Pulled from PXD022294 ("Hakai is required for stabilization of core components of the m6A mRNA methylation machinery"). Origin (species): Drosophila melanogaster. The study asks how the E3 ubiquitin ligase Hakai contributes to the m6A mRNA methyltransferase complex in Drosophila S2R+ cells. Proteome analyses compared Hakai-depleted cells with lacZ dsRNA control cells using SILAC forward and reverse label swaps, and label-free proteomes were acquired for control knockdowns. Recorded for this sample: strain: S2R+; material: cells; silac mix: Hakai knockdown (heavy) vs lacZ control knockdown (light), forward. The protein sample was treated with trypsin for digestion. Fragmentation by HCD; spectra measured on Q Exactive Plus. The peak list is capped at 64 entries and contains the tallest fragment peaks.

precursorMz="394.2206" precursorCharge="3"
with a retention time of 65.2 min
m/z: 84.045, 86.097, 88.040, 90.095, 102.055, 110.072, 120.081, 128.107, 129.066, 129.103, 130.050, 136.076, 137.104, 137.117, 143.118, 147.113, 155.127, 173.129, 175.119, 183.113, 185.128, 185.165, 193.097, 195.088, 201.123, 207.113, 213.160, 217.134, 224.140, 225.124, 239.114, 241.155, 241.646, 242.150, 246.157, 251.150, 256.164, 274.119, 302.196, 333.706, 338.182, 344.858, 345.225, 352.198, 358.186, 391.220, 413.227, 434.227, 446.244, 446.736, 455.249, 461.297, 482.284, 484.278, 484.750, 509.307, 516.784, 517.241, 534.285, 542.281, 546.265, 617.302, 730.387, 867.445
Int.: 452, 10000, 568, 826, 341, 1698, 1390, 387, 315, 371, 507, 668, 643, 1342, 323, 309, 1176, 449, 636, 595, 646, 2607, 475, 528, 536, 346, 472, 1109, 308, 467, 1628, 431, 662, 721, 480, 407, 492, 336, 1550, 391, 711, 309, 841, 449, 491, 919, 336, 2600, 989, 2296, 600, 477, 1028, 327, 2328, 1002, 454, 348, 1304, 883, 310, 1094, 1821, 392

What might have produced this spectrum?
LVTHLADEFK(+8.01)
Confidence in the match: 99%

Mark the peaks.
{"imm. E-H2O": 84.045, "imm. L/I": 86.097, "imm. D": 88.040, "imm. E": 102.055, "imm. H": 110.072, "imm. F": 120.081, "y1-H2O": 137.117, "y1": 155.127, "VT-CO internal": 173.129, "VT-H2O internal": 183.113, "LA internal": 185.128, "a2": 185.165, "VT internal": 201.123, "b2": 213.160, "b4-H2O²⁺": 217.134, "TH internal": 239.114, "HL internal": 251.150, "y2": 302.196, "VTH internal": 338.182, "THL internal": 352.198, "y3-H2O": 413.227, "y7²⁺": 434.227, "y8²⁺": 484.750, "y9²⁺": 534.285, "y4": 546.265, "y5": 617.302, "y6": 730.387, "y7": 867.445}

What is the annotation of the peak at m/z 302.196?
The ion at m/z 302.196 is y2, corresponding to the last 2 residues (FK), charge 1+.

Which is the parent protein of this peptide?
Major heat shock 70 kDa protein Ab (Hsp70Ab, P02825), residues 235 to 244; number of other genes with the same peptide: 1.

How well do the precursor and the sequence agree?
The m/z calculates to 394.2199, so the error is +1.7 ppm.